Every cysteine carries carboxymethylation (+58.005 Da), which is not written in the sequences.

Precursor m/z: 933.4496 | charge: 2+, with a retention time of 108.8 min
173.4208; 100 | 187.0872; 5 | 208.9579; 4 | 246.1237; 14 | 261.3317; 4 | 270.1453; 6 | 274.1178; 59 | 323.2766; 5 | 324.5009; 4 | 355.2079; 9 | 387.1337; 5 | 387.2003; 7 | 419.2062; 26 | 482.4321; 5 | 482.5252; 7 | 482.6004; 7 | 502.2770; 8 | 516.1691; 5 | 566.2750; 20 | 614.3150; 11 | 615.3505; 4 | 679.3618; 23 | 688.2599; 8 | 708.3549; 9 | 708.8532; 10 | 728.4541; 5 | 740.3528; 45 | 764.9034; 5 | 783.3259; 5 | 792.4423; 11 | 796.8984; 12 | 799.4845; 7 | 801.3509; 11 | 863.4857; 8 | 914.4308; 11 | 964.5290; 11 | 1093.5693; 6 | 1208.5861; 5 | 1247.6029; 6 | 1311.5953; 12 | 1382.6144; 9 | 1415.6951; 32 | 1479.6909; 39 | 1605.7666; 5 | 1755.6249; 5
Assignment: SWLPAGCETAILFPM[+15.9949]R
Chance of being right: 99%
PTMs: oxidation on M15
Error: -0.3 ppm
Cleavages seen: 10 of 15
Protein match: Pentraxin-related protein PTX3 (PTX3, P26022)
Residues: 173-188
Residues the ladder does not order: S1-W2, P4-A5, G6-C7, P14-R16
Peak labels:
* 419.2062 = y3
* 566.2750 = y4
* 679.3618 = y5
* 792.4423 = y6
* 863.4857 = y7
* 964.5290 = y8
* 1093.5693 = y9
* 1311.5953 = y11
* 1479.6909 = y13
* 740.3528 = y13 2+
* 796.8984 = y14 2+
* 274.1178 = b2
* 387.2003 = b3
* 355.2079 = y3-CH4SO
* 502.2770 = y4-CH4SO
* 799.4845 = y7-CH4SO
* 1247.6029 = y11-CH4SO
* 1415.6951 = y13-CH4SO
* 708.3549 = y13-CH4SO 2+
* 246.1237 = a2
* 387.1337 = internal PAGC
* 708.8532 = y13-CH4SO 2+ isotope

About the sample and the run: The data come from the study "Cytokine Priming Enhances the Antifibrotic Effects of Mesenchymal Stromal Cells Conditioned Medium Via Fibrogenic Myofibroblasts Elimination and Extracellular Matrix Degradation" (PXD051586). Sample from Homo sapiens. The sample: strain: adipose-derived mesenchymal stromal cells; material: conditioned medium; treatment: none (resting); extract: proteins retained on 3 kDa filter. Proteolysis was carried out with trypsin. The peptides were measured on Orbitrap Fusion.